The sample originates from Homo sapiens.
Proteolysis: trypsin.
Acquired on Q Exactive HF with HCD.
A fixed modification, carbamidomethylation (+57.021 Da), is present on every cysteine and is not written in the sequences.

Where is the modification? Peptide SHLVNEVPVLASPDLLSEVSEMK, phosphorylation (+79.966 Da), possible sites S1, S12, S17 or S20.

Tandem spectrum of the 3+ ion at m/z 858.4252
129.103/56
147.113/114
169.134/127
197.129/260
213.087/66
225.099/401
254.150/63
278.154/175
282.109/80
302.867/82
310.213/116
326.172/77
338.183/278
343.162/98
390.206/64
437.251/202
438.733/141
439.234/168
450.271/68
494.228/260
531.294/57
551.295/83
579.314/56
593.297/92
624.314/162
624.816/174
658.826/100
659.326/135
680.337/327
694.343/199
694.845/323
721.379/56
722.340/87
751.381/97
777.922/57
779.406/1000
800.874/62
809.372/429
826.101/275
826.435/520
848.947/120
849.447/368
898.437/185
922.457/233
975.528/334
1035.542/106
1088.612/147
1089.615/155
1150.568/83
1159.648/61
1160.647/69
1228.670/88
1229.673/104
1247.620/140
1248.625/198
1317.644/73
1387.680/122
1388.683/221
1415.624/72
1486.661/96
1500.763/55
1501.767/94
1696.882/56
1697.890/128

S12, not S17, is consistent with y_11^2+ at 624.314, y_7 at 809.372 and y_8 at 922.457. y_4 at 494.228, y_7 at 809.372 and y_8 at 922.457: consistent with S12, not with S20. The fragment evidence, b_2 at 225.099, b_7 at 779.406 and b_9 at 975.528, agrees with S12 but not with S1. The modification resides on S12; written in full, SHLVNEVPVLAS[Phospho]PDLLSEVSEMK.

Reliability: 0.99
Peak labels: 129.103 y_1-18 | 147.113 y_1 | 169.134 int VP-28 | 197.129 int VP | 213.087 int PD | 225.099 b_2 | 278.154 y_2 | 310.213 int PVL | 326.172 int EVP | 338.183 b_3 | 343.162 int VNE | 390.206 b_7^2+ | 437.251 b_4 | 438.733 b_8^2+ | 494.228 y_4 | 551.295 b_5 | 593.297 y_5 | 624.314 y_11^2+ | 624.816 y_11^2+ iso1 | 658.826 y_12-98^2+ | 659.326 y_12-98^2+ iso1 | 680.337 b_6 | 694.343 y_13-98^2+ | 694.845 y_13-98^2+ iso1 | 722.340 y_6 | 779.406 b_7 | 809.372 y_7 | 848.947 y_16-98^2+ | 922.457 y_8 | 975.528 b_9 | 1035.542 y_9 | 1088.612 b_10 | 1089.615 b_10 iso1 | 1150.568 y_10 | 1159.648 b_11 | 1160.647 b_11 iso1 | 1228.670 b_12-98 | 1229.673 b_12-98 iso1 | 1247.620 y_11 | 1248.625 y_11 iso1 | 1387.680 y_13-98 | 1500.763 y_14-98 | 1501.767 y_14-98 iso1 | 1696.882 y_16-98